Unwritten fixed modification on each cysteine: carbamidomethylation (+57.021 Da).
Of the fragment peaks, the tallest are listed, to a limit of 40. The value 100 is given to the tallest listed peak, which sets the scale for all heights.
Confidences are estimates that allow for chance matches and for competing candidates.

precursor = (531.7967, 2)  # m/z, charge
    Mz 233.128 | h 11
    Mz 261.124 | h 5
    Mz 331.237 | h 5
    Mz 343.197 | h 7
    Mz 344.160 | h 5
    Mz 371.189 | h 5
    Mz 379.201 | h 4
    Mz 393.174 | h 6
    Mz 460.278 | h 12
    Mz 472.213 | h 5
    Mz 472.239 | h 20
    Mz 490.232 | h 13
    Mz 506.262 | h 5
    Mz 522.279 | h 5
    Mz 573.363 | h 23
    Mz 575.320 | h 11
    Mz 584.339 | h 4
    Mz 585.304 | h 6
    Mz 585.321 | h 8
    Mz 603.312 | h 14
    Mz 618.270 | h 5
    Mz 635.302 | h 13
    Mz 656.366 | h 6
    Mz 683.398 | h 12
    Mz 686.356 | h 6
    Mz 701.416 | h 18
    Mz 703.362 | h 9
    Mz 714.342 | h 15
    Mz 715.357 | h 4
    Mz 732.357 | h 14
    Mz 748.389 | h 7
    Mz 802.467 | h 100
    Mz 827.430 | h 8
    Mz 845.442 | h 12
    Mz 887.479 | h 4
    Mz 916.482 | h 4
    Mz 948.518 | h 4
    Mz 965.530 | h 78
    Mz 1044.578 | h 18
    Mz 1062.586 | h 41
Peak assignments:
  1062.586 precursor
  573.363 y5
  714.342 b6-H2O
  732.357 b6
  603.312 b5
  490.232 b4
  460.278 y4
  575.320 a5
  585.304 b5-H2O
  472.213 b4-H2O
  331.237 y3
  916.482 b8
Top hit: LNFDLEALK
Confidence: probable, 95%
Runners-up: none close
Mass error: +2.9 ppm; Cleavages seen: 4 of 8; Source protein: Uncharacterized protein (D1631_10445, A0A3M7TI39); Species: Chryseobacterium nematophagum

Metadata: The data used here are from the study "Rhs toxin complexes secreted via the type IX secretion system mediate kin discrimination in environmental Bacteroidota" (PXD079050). The biological source of the sample is Chryseobacterium nematophagum. Peptides were produced with trypsin as the protease. The mass spectrometer used for acquisition was timsTOF HT.